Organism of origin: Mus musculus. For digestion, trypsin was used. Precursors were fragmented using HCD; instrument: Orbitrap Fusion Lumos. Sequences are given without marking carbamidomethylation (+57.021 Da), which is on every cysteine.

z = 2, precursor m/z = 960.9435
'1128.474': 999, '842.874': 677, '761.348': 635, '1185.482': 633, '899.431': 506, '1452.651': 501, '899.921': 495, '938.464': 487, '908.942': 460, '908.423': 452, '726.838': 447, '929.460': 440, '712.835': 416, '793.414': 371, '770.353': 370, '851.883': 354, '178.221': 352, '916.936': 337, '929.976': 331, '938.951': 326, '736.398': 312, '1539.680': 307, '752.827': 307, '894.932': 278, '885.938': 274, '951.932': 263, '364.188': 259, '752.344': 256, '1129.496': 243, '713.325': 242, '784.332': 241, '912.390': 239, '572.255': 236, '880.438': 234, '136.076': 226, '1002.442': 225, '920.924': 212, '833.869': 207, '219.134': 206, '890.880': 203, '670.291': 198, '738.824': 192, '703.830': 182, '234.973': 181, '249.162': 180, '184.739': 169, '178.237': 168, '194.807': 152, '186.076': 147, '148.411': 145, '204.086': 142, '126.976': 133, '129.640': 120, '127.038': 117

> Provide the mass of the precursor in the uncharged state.
Neutral mass = 2 × (m/z − 1.00728) = 1919.872 Da.

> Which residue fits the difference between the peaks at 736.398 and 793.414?
Difference 57.016, in line with glycine (G) (residue mass 57.021).

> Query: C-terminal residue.
S = serine.

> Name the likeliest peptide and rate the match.
1. NWRDPDQTDGPGLSYLS [very high, 99%]

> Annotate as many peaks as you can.
219.134 → y2
736.398 → y7
793.414 → y8
908.423 → y9
572.255 → b4
784.332 → b6
912.390 → b7
1128.474 → b9
1185.482 → b10
670.291 → b12++
1452.651 → b13
726.838 → b13++
1539.680 → b14
770.353 → b14++
851.883 → b15++
364.188 → y3-H2O
761.348 → b14-H2O++
842.874 → b15-H2O++
899.431 → b16-H2O++
899.921 → b16-NH3++
951.932 → precursor-H2O++
136.076 → imm(Y)

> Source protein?
Gelsolin (GSN, Q3SX14, Bos taurus), residues 344 to 360.

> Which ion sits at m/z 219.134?
m/z 219.134 is labelled y2, which refers to the last 2 residues (LS), charge 1+.

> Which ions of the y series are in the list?
y2, y7, y8 and y9.

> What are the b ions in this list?
b4, b6, b7, b9, b10, b12, b13, b14 and b15.